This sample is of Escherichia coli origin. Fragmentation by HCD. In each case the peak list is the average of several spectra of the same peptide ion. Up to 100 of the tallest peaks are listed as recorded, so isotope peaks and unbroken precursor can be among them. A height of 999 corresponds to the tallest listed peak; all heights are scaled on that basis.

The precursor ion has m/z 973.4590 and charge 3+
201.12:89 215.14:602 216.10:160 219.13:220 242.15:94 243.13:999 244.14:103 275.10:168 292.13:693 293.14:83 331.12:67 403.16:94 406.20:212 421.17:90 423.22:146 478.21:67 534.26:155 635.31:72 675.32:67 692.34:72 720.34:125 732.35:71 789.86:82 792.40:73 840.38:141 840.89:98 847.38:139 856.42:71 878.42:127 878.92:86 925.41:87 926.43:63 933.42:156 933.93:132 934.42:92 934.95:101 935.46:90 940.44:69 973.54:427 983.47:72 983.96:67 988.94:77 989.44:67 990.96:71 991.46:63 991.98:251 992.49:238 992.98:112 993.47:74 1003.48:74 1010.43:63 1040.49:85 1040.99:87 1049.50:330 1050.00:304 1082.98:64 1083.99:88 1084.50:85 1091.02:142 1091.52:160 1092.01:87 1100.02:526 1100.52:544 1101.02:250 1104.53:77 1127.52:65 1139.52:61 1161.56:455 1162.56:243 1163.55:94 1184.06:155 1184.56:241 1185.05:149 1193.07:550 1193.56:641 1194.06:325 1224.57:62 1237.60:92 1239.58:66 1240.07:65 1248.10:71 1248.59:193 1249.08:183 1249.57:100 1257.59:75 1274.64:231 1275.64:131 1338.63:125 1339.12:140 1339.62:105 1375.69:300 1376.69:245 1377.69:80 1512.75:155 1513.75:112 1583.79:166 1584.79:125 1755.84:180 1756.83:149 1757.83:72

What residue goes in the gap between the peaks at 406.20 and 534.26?
That is a gap of 128.06, so it matches glutamine (Q) (residue mass 128.06).

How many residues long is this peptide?
26 residues.

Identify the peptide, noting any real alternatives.
1. LEYQWTN[+0.9840]NIGDAHTIGTRPDN[+0.9840]GMLSL	90%
2. LEYQWTNN[+0.9840]IGDAHTIGTRPDN[+0.9840]GMLSL	5%
Localization is not certain.

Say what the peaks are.
b(2): 243.13
int(YQ): 292.13
y(22) 2+ iso1: 1193.56
a(2): 215.14
y(22) 2+: 1193.07
y(21) 2+ iso1: 1100.52
y(21) 2+: 1100.02
y(11): 1161.56
y(20) 2+: 1049.50
y(22) 2+ iso2: 1194.06
y(20) 2+ iso1: 1050.00
y(13): 1375.69
y(19) 2+: 991.98
y(21) 2+ iso2: 1101.02
y(13) iso1: 1376.69
y(11) iso1: 1162.56
y(22)-H2O 2+ iso1: 1184.56
y(19) 2+ iso1: 992.49
y(12): 1274.64
y(2): 219.13
b(3): 406.20
y(23)-NH3 2+: 1248.59
y(23)-NH3 2+ iso1: 1249.08
y(17): 1755.84
y(15): 1583.79
y(21)-H2O 2+ iso1: 1091.52
y(22)-H2O 2+: 1184.06
y(14): 1512.75
b(4): 534.26
y(17) iso1: 1756.83
y(22)-H2O 2+ iso2: 1185.05
y(21)-H2O 2+: 1091.02
y(24) 2+ iso1: 1339.12
y(8): 847.38
y(12) iso1: 1275.64
y(17) 2+: 878.42
b(5): 720.34
y(15) iso1: 1584.79
y(24) 2+: 1338.63
y(19) 2+ iso2: 992.98
y(14) iso1: 1513.75
y(24) 2+ iso2: 1339.62
b(2) iso1: 244.14
y(23)-NH3 2+ iso2: 1249.57
y(11) iso2: 1163.55
int(WTN[+0.9840]): 403.16
int(EYQ): 421.17
y(2)-H2O: 201.12
y(21)-H2O 2+ iso2: 1092.01
y(20)-H2O 2+ iso1: 1040.99
y(17) 2+ iso1: 878.92
y(20)-H2O 2+: 1040.49
int(YQ) iso1: 293.14
y(13) iso2: 1377.69
y(10): 1104.53
y(9): 1003.48
y(19) 2+ iso3: 993.47
y(15) 2+: 792.40
y(17) iso2: 1757.83
a(5): 692.34
y(6): 635.31
int(TN[+0.9840]N): 331.12
int(YQW): 478.21

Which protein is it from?
Outer membrane protein A (ompA, P0A910), residues 160 to 185.

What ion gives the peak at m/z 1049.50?
Peak m/z 1049.50 -> y(20) 2+: the last 20 residues (NNIGDAHTIGTRPDNGMLSL), charge 2+.